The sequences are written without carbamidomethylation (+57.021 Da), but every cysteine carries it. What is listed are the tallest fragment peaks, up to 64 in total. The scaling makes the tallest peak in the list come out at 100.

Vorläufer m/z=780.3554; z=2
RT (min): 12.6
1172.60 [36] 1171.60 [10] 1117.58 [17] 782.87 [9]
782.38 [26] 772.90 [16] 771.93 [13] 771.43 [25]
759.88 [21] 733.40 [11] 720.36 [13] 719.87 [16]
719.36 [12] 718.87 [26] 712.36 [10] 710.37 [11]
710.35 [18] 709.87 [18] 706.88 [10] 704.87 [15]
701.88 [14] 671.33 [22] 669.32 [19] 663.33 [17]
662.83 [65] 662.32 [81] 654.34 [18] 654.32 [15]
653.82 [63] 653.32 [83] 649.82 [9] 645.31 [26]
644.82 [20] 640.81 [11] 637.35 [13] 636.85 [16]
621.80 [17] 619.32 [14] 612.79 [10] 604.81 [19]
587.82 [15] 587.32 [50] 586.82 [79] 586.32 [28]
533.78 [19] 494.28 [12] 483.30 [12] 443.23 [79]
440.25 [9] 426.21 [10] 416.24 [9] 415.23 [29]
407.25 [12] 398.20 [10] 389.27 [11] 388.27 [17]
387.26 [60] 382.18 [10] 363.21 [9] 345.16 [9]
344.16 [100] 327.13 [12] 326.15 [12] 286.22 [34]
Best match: DNNVPQHNFSTSIS
How sure: 65%
Precursor neutral mass: 1558.696 Da
Fragment ions:
1172.60 [36][?] 1171.60 [10][?] 1117.58 [17][y10] 782.87 [9][?]
782.38 [26][?] 772.90 [16][?] 771.93 [13][?] 771.43 [25][p-H2O^2+]
759.88 [21][?] 733.40 [11][?] 720.36 [13][?] 719.87 [16][?]
719.36 [12][?] 718.87 [26][?] 712.36 [10][?] 710.37 [11][?]
710.35 [18][?] 709.87 [18][?] 706.88 [10][?] 704.87 [15][?]
701.88 [14][?] 671.33 [22][?] 669.32 [19][?] 663.33 [17][?]
662.83 [65][?] 662.32 [81][?] 654.34 [18][?] 654.32 [15][?]
653.82 [63][?] 653.32 [83][?] 649.82 [9][?] 645.31 [26][?]
644.82 [20][?] 640.81 [11][?] 637.35 [13][?] 636.85 [16][?]
621.80 [17][?] 619.32 [14][?] 612.79 [10][?] 604.81 [19][?]
587.82 [15][?] 587.32 [50][?] 586.82 [79][?] 586.32 [28][?]
533.78 [19][?] 494.28 [12][y5] 483.30 [12][?] 443.23 [79][b4]
440.25 [9][?] 426.21 [10][b4-NH3] 416.24 [9][?] 415.23 [29][a4]
407.25 [12][y4] 398.20 [10][?] 389.27 [11][?] 388.27 [17][?]
387.26 [60][?] 382.18 [10][?] 363.21 [9][?] 345.16 [9][?]
344.16 [100][b3] 327.13 [12][?] 326.15 [12][b3-H2O] 286.22 [34][?]

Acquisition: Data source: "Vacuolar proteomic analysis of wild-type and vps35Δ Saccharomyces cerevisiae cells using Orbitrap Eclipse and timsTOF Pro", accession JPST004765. Sample organism: Saccharomyces cerevisiae. The digesting enzyme was trypsin. Fragments were measured at unit resolution, so match them within 0.5 m/z.